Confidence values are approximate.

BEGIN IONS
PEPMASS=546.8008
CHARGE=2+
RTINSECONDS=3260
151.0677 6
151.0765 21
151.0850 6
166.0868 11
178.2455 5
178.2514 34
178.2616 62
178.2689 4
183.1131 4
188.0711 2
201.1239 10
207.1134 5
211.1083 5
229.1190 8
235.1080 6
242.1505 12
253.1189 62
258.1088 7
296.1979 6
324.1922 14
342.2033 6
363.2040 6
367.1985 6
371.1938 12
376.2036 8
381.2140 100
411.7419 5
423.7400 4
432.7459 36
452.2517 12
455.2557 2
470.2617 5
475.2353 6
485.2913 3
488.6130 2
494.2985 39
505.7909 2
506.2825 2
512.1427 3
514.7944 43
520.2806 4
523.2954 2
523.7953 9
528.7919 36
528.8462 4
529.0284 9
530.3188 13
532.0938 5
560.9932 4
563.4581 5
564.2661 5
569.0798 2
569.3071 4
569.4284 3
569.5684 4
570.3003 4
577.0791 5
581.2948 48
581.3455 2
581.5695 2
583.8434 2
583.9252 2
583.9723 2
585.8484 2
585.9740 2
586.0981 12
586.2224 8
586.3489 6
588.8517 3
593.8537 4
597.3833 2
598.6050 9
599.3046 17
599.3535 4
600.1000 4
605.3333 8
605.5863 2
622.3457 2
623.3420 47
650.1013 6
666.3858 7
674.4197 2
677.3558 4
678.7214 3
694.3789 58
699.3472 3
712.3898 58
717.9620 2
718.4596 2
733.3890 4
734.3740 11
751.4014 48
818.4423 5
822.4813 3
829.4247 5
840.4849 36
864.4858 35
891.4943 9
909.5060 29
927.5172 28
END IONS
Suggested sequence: EVIQEIKSF
Conf.: high
Formula: C50H81N11O16; Matched intensity: 64%; Bond coverage: 7 of 8; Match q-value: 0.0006; Source protein: RNA-binding protein RO60 (RO60, P10155); Protein positions: 72-80; Species: Homo sapiens; Neutral mass: 1091.587 Da
Fragment ions:
166.0868 y1
253.1189 y2
381.2140 y3
494.2985 y4
623.3420 y5
751.4014 y6
376.2036 y6++
864.4858 y7
432.7459 y7++
229.1190 b2
342.2033 b3
470.2617 b4
599.3046 b5
712.3898 b6
840.4849 b7
927.5172 b8
235.1080 y2-H2O
363.2040 y3-H2O
605.3333 y5-H2O
733.3890 y6-H2O
734.3740 y6-NH3
367.1985 y6-H2O++
423.7400 y7-H2O++
211.1083 b2-H2O
324.1922 b3-H2O
452.2517 b4-H2O
581.2948 b5-H2O
694.3789 b6-H2O
822.4813 b7-H2O
411.7419 b7-H2O++
909.5060 b8-H2O
455.2557 b8-H2O++
201.1239 a2
242.1505 int IQ
258.1088 int QE
371.1938 int IQE

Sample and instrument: The sample is from Homo sapiens. Sample conditions: material: brain tumor tissue; clinical group: medulloblastoma; extract: HLA class I immunoprecipitation (W6/32). Measurement was carried out with no protease digestion. The instrument in this experiment was Orbitrap Fusion Lumos; ions were fragmented by CID.